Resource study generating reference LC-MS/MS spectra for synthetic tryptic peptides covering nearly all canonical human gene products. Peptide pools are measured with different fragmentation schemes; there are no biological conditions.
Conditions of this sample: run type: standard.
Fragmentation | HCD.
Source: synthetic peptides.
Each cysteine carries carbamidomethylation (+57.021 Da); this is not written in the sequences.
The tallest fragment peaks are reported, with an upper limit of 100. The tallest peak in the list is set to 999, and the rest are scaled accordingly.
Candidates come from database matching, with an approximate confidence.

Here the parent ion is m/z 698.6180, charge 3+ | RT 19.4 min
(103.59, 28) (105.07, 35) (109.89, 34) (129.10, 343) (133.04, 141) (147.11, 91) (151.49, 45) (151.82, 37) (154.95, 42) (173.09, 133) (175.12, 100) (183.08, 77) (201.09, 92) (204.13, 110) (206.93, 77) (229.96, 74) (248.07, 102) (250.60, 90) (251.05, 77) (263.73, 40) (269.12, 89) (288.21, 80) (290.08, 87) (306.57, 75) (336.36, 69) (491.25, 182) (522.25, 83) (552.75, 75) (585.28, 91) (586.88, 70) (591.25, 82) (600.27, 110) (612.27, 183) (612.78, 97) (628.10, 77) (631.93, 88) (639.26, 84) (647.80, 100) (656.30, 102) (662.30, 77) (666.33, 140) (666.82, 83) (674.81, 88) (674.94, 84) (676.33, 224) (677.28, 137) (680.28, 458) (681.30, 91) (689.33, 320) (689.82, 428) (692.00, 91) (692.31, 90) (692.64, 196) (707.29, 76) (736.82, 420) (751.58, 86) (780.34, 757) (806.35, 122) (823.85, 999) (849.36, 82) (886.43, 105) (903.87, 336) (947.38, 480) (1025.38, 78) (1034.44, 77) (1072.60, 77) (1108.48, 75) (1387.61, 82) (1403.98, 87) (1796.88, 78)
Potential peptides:
- EASCSSLCCGRGYDTQSR (confidence 0.99)
Modifications: only the fixed ones | Molecular formula: C79H128N28O33S3 | Calculated mass: 2092.8361 Da | Share of listed intensity explained: 44% | Neutral mass: 2092.832 Da | Order taken from the database: E1-A2, C9-D14, T15-S17
Fragment assignments: 823.85 [y14++], 780.34 [y13++], 947.38 [y16++], 680.28 [y11++], 736.82 [y12++], 903.87 [y15++], 491.25 [y4], 133.04 [C(cam) immonium], 173.09 [a2], 600.27 [y10++], 248.07 [internal SC], 175.12 [y1], 201.09 [b2], 591.25 [y10-H2O++], 183.08 [b2-H2O]